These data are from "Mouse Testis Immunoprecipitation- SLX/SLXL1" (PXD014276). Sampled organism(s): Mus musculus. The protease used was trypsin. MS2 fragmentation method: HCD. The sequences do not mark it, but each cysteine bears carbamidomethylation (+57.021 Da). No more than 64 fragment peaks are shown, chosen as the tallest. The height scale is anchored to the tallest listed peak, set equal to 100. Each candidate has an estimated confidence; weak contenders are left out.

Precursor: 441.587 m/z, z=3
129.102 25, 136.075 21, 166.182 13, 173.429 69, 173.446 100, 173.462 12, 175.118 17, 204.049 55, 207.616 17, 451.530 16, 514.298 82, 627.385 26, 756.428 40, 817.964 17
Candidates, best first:
#1 KSTIHELPLER 0.90
Formula: C58H99N17O18
Calculated mass: 1321.7354 Da
Bond coverage: 4 of 10
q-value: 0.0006
From protein: Protein phosphatase Slingshot homolog 2 (Ssh2, Q5SW75)
Protein's organism: Mus musculus
Ion assignments: 175.12 -> y1+, 514.30 -> y4+, 627.39 -> y5+, 756.43 -> y6+